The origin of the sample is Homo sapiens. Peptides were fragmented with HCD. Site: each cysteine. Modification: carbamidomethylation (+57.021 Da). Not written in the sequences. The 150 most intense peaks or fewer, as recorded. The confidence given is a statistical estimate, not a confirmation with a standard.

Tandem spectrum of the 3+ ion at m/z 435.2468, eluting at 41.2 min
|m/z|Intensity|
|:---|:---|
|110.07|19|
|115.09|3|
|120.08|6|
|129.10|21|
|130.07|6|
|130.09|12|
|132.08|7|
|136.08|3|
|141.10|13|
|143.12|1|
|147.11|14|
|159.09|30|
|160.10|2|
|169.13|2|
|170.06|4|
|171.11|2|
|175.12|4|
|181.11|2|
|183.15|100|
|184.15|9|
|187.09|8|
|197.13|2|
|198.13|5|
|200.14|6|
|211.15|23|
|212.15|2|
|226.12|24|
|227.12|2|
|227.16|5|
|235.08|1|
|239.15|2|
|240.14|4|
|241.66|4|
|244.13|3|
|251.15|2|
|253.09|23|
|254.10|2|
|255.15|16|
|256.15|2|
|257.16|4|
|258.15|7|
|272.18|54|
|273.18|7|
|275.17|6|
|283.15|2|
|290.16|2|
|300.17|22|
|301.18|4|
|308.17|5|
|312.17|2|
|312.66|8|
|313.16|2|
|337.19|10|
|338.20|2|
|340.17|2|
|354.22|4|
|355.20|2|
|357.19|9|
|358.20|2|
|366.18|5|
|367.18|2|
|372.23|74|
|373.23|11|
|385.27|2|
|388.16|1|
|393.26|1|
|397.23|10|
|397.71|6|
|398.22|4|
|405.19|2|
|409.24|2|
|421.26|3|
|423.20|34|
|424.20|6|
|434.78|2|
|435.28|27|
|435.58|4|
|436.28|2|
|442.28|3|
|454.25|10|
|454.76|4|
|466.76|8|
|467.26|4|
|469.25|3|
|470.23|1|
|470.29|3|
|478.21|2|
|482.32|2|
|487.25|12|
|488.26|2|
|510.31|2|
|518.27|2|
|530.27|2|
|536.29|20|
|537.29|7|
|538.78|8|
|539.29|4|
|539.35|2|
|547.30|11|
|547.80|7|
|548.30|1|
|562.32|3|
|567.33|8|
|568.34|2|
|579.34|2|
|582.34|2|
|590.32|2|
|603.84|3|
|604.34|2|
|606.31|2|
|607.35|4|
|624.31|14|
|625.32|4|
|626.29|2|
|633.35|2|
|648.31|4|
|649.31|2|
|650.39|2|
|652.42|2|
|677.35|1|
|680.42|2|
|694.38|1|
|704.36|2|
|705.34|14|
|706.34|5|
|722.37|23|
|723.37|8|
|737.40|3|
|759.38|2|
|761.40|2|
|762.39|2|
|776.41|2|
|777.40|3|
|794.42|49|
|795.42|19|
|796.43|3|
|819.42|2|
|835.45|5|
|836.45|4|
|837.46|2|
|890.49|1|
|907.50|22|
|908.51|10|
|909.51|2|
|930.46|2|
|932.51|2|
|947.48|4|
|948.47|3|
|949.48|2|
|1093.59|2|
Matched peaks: 147.11 y1 | 275.17 y2 | 372.23 y3 | 487.25 y4 | 244.13 y4²⁺ | 624.31 y5 | 312.66 y5²⁺ | 737.40 y6 | 794.42 y7 | 397.71 y7²⁺ | 907.50 y8 | 454.25 y8²⁺ | 1093.59 y9 | 547.30 y9²⁺ | 603.84 y10²⁺ | 211.15 b2 | 397.23 b3 | 510.31 b4 | 567.33 b5 | 680.42 b6 | 409.24 b7²⁺ | 932.51 b8 | 466.76 b8²⁺ | 129.10 y1-H2O | 130.09 y1-NH3 | 257.16 y2-H2O | 258.15 y2-NH3 | 354.22 y3-H2O | 355.20 y3-NH3 | 469.25 y4-H2O | 470.23 y4-NH3 | 606.31 y5-H2O | 776.41 y7-H2O | 777.40 y7-NH3 | 890.49 y8-NH3 | 538.78 y9-NH3²⁺ | 183.15 a2 | 482.32 a4 | 652.42 a6 | 143.12 internal-IG-CO | 171.11 internal-IG | 198.13 internal-PQ-CO | 226.12 internal-PQ | 251.15 internal-LH | 253.09 internal-HD | 272.18 internal-IW-CO | 300.17 internal-IW | 308.17 internal-GLH | 357.19 internal-WIG | 366.18 internal-LHD | 421.26 internal-IGLH | 423.20 internal-GLHD | 478.21 internal-HDPQ | 110.07 imm. H | 159.09 imm. W | 160.10 imm. W M+1 | 184.15 a2 M+1 | 212.15 b2 M+1 | 227.12 internal-PQ M+1 | 254.10 internal-HD M+1 | 273.18 internal-IW-CO M+1 | 301.18 internal-IW M+1 | 313.16 y5²⁺ M+1 | 358.20 internal-WIG M+1 | 373.23 y3 M+1 | 424.20 internal-GLHD M+1 | 454.76 y8²⁺ M+1 | 467.26 b8²⁺ M+1 | 488.26 y4 M+1 | 539.29 y9-NH3²⁺ M+1 | 547.80 y9²⁺ M+1 | 548.30 y9²⁺ M+2 | 568.34 b5 M+1 | 604.34 y10²⁺ M+1 | 625.32 y5 M+1 | 795.42 y7 M+1 | 796.43 y7 M+2 | 908.51 y8 M+1 | 909.51 y8 M+2
Candidate: PIWIGLHDPQK
Posterior probability: 99%
PTMs: none | Monoisotopic mass: 1302.7085 Da | Matched intensity: 72% | Protein match: Regenerating islet-derived protein 4 (REG4, Q9BYZ8) | Residues: 91-101 | Organism: Homo sapiens